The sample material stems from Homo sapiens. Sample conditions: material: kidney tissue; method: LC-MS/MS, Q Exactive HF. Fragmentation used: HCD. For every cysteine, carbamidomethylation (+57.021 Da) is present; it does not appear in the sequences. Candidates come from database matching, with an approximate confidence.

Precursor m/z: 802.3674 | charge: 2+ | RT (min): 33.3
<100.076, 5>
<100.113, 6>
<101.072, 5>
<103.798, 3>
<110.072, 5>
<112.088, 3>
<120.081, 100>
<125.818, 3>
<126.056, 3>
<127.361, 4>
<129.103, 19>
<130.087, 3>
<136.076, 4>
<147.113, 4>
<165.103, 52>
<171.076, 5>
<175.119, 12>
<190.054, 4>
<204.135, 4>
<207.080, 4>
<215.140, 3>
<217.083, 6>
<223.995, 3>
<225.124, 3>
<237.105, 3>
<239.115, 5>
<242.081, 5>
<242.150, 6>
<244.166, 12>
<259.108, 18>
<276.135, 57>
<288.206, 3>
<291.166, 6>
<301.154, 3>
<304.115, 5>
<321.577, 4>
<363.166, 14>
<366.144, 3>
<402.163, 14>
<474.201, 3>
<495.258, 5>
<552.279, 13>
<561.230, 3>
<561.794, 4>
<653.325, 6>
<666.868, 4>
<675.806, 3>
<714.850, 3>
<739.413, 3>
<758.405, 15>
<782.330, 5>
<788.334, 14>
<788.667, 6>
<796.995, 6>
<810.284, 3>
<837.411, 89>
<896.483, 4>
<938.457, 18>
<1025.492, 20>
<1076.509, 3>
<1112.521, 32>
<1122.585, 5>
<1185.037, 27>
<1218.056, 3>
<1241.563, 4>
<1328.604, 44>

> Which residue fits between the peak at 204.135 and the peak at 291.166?
The observed gap, 87.031, agrees with the residue mass of serine (S), 87.032.

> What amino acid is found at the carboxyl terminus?
Lysine, i.e. K.

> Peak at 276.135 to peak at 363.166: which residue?
Gap of 87.031 observed, consistent with residue mass 87.032 for serine (S).

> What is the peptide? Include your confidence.
FQSESSTPSTGGFSGK 0.99

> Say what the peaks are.
immonium F 120.08
y9 837.41
b2 276.14
y14 1328.60
y12 1112.52
y11 1025.49
y1-H2O 129.10
y10 938.46
b2-NH3 259.11
b3 363.17
y6 552.28
y3 291.17
int(SE) 217.08
y7 653.33
immonium Q 101.07
y5 495.26
int(SES) 304.12
y13 1241.56
y1 147.11
y2 204.14
y1-NH3 130.09
b5-H2O 561.23
b4-H2O 474.20